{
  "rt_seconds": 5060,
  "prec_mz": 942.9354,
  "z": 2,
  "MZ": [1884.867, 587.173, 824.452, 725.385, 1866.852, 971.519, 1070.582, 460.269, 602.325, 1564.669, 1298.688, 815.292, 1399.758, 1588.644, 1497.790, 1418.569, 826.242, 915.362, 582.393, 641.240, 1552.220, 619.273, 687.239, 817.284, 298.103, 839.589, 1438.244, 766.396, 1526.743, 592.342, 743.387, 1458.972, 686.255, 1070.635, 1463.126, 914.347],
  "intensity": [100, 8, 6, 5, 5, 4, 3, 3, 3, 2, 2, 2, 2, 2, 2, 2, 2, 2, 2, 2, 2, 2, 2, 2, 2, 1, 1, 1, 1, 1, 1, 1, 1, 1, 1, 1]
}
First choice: [Gln->pyro-Glu]-QC[Carbamidomethyl]EGEVEVFVHQVWR [secure]
Elemental formula: C84H121N23O25S; Calculated mass: 1883.8625 Da; From protein: Scavenger receptor cysteine-rich type 1 protein M130-like (LOC109079764, A0A9Q9WYX2); Position in protein: 547-561; Precursor neutral mass: 1883.856 Da
Fragment matches:
460.269: y3
725.385: y5
824.452: y6
971.519: y7
1070.582: y8
1298.688: y10
587.173: b5
686.255: b6
815.292: b7
914.347: b8
1884.867: parent

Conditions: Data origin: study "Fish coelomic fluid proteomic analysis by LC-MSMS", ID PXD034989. The proteins were cleaved with trypsin. Note that the instrument was timsTOF Pro.